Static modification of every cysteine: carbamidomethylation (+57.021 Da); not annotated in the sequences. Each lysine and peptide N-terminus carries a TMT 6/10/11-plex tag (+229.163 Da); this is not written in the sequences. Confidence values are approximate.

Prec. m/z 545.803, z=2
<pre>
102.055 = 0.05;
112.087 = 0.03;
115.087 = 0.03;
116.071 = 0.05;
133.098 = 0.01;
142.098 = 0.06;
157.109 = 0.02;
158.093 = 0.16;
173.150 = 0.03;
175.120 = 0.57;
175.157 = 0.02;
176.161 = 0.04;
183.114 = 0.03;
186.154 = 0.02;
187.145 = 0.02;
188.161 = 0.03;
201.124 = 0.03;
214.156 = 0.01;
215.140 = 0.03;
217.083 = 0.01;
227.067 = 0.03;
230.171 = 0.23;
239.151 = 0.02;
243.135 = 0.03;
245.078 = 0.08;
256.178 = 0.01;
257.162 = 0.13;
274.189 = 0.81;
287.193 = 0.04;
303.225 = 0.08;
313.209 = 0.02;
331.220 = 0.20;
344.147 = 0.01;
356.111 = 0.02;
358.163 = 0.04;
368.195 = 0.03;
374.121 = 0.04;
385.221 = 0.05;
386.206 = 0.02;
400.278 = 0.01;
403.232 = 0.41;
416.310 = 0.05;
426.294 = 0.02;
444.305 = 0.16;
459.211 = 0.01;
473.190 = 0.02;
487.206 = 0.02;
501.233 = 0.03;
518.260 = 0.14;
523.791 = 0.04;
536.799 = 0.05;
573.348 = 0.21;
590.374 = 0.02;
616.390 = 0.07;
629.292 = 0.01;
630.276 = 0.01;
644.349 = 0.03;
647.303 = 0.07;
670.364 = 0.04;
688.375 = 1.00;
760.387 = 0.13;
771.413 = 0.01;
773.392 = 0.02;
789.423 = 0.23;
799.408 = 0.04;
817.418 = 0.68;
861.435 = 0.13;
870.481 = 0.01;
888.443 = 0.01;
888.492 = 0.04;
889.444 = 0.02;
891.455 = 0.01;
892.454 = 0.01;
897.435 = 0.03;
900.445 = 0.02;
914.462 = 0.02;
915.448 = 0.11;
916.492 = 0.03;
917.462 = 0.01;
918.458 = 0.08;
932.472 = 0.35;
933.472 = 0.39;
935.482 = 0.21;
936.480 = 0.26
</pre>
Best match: TIEDEVR
How sure: 99%
PTMs: only the fixed ones
Molecular formula: C43[13C]4H80N11[15N]O17
Explained intensity: 72%
Bond coverage: 6 of 6
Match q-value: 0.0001
Taxon: Desulfitobacterium hafniense
Order not fixed by the main ion series: none
Assigned peaks: b4 (688.375) | y2 (274.189) | b5 (817.418) | y1 (175.120) | y3 (403.232) | tag ion (230.171) | a5 (789.423) | b3 (573.348) | b1 (331.220) | b2 (444.305) | y1-NH3 (158.093) | y4 (518.260) | y2-NH3 (257.162) | y6 (760.387) | a1 (303.225) | int(ED) (245.078) | y5 (647.303) | Imm-E (102.055) | a2 (416.310) | y3-H2O (385.221) | precursor-H2O²⁺ (536.799) | int(EDE) (374.121) | b4-H2O (670.364) | a6 (888.492) | int(IED) (358.163) | b5-H2O (799.408) | int(IE-CO) (215.140) | y4-NH3 (501.233) | Imm-R-NH3 (112.087) | b6 (916.492) | int(ED-H2O) (227.067) | int(IE) (243.135) | int(EDE-H2O) (356.111) | int(IEDE) (487.206) | y3-NH3 (386.206) | b2-H2O (426.294) | y1-H2O (157.109) | int(EDEV) (473.190) | y5-H2O (629.292) | int(ED-CO) (217.083) | int(DEV) (344.147) | y5-NH3 (630.276) | y2-H2O (256.178)

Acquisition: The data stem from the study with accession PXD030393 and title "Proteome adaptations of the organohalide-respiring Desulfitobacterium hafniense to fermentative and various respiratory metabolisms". Species sampled: Desulfitobacterium hafniense DCB-2. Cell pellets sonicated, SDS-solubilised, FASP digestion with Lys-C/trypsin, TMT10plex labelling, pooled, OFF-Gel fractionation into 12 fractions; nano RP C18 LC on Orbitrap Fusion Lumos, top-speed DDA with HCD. Protease for the digest: trypsin. Precursors were fragmented using HCD; instrument: Orbitrap Fusion Lumos.